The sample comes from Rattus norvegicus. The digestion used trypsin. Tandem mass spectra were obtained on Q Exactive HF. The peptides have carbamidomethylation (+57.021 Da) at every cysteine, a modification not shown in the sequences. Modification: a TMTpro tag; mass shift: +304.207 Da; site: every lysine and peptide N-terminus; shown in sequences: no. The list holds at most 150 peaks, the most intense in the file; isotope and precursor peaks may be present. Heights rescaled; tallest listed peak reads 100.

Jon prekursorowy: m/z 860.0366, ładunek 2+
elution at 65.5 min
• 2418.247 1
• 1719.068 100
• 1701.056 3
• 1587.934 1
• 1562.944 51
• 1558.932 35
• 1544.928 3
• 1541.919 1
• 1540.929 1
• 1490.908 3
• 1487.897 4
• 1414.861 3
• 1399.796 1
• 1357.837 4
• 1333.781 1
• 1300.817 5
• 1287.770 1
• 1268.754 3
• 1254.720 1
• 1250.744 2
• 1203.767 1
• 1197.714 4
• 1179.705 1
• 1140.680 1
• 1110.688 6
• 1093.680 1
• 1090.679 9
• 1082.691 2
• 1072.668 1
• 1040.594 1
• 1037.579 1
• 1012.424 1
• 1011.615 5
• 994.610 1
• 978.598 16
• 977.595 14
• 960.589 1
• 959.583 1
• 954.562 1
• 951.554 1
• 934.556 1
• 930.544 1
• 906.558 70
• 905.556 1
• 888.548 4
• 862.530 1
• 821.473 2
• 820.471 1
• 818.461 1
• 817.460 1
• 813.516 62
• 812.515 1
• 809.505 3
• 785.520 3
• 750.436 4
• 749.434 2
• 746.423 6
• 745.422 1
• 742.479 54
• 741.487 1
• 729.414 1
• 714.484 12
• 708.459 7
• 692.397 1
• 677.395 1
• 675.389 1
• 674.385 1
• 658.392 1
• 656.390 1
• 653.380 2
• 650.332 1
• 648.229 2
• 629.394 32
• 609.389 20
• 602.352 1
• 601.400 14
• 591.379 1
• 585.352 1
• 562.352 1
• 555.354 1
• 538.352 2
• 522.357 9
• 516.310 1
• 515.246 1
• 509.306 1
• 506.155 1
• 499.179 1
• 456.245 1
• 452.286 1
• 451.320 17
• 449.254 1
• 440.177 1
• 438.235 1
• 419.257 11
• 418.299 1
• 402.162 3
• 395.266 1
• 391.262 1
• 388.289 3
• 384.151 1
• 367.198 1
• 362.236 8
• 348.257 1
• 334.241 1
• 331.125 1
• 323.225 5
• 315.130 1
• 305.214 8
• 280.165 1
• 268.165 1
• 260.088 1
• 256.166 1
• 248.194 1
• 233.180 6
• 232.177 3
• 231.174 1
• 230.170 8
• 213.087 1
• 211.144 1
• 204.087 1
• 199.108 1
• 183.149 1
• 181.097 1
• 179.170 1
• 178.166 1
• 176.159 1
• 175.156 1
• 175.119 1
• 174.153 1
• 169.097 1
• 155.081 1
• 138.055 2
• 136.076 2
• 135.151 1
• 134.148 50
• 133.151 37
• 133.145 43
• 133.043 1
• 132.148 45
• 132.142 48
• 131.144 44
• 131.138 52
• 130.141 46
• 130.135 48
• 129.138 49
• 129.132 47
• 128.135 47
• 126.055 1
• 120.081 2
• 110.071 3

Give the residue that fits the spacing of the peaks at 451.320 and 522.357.
Gap of 71.037 observed, consistent with residue mass 71.037 for alanine (A).

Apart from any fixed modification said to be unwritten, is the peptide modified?
No, nothing to report.

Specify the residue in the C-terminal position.
K, that is, lysine.

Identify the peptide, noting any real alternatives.
GGPLLAPTVSAK [0.99]

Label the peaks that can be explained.
451.320 y1, 522.357 y2, 609.389 y3, 708.459 y4, 809.505 y5, 906.558 y6, 977.595 y7, 1090.679 y8, 1203.767 y9, 1300.817 y10, 1357.837 y11, 362.236 b1, 419.257 b2, 516.310 b3, 629.394 b4, 742.479 b5, 813.516 b6, 1011.615 b8, 1110.688 b9, 1197.714 b10, 1268.754 b11, 591.379 y3-H2O, 888.548 y6-H2O, 959.583 y7-H2O, 1072.668 y8-H2O, 1179.705 b10-H2O, 1250.744 b11-H2O, 334.241 a1, 391.262 a2, 601.400 a4, 714.484 a5, 785.520 a6, 1082.691 a9, 1719.068 parent, 155.081 int(GP), 169.097 int(AP), 181.097 int(PT-H2O), 183.149 int(PL-CO), 199.108 int(PT), 211.144 int(PL), 268.165 int(GPL), 395.266 int(PLLA), 456.245 int(PTVSA), 305.214 tag ion, 128.135 tag reporter, 129.132 tag reporter, 129.138 tag reporter, 130.135 tag reporter, 130.141 tag reporter, 131.138 tag reporter, 131.144 tag reporter, 132.142 tag reporter, 132.148 tag reporter, 133.145 tag reporter, 133.151 tag reporter, 134.148 tag reporter, 135.151 tag reporter, 978.598 y7 isotope

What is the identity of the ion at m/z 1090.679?
m/z 1090.679 is due to y8, that is, the last 8 residues (LAPTVSAK), charge 1+.

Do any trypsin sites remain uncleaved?
Count: 0.

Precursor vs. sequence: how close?
The calculated m/z equals 860.0367; accordingly, the error equals -0.1 ppm.